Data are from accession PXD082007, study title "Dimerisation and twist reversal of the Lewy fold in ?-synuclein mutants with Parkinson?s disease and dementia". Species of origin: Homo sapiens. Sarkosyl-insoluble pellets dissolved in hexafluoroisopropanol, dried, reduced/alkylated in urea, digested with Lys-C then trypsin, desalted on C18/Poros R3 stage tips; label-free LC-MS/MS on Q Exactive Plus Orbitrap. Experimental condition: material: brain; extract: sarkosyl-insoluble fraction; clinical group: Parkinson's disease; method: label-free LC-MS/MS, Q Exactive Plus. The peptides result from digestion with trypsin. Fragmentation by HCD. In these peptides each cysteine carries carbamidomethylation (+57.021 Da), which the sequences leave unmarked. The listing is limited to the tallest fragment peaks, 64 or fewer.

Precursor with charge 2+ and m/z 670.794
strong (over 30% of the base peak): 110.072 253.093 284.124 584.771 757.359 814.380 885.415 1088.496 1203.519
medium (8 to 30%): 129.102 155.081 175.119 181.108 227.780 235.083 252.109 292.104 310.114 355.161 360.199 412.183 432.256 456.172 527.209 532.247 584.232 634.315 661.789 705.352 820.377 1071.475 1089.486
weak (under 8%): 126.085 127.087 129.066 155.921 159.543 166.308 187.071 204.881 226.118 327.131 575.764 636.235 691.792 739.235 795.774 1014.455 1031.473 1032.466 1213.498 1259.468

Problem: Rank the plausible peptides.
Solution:
1. GDPGEAGPQGDQGR, 0.99

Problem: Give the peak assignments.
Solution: int(PG-CO) (127.087); int(AG) (129.066); int(PG) (155.081); y1+ (175.119); int(GE) (187.071); int(PQ) (226.118); int(PGE) (284.124); b4+ (327.131); int(PGEA) (355.161); y3+ (360.199); int(PGEAG) (412.183); b5+ (456.172); b6+ (527.209); y5+ (532.247); y12-H2O++ (575.764); b7+ (584.232); y12++ (584.771); precursor-H2O++ (661.789); y7+ (757.359); y8+ (814.380); y9+ (885.415); y10+ (1014.455); y11+ (1071.475)

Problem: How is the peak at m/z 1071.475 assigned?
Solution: At m/z 1071.475 the ion is y11+, which denotes the last 11 residues (GEAGPQGDQGR), charge 1+.

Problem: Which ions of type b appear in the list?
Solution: b4, b5, b6 and b7.

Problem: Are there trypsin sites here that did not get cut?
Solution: There are none.

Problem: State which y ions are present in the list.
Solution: y1, y3, y5, y7, y8, y9, y10, y11 and y12.